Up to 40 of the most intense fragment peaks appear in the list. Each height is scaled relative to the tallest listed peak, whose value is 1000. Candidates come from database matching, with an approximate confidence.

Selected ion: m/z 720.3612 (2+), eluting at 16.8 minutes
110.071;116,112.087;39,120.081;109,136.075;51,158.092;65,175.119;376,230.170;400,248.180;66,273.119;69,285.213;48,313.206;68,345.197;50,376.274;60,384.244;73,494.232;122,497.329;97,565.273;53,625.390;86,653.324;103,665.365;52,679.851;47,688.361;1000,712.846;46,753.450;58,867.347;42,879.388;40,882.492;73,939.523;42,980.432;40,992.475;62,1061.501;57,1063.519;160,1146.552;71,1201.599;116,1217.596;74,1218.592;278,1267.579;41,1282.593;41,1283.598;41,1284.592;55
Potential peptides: {"(tmt)-M(ox)ALQQEGFDR": "99%"}
Mods: a TMT 6/10/11-plex tag on the N-terminus and oxidation on M1; Formula: C58[13C]4H99N16[15N]O20S; Monoisotopic mass: 1438.7078 Da; Precursor mass error: +0.1 ppm; Explained intensity: 61%; Backbone bonds with an ion: 5 of 9; Protein match: Neuroendocrine convertase 2 (PCSK2, P16519); Location: 97-106; Organism: Homo sapiens
What each peak is: 112.087 -> Imm-R-NH3; 120.081 -> Imm-F; 158.092 -> y1-NH3; 175.119 -> y1; 230.170 -> whole tag; 273.119 -> y2-NH3; 384.244 -> b2-CH4SO; 494.232 -> y4; 497.329 -> b3-CH4SO; 688.361 -> precursor-CH4SO²⁺; 879.388 -> y7; 992.475 -> y8; 1063.519 -> y9; 1201.599 -> b9-CH4SO

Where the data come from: Derived from Homo sapiens. Sample details: material: vitreous humor. The peptides result from digestion with trypsin. Mass spectrometer Orbitrap Exploris 480, fragmentation HCD.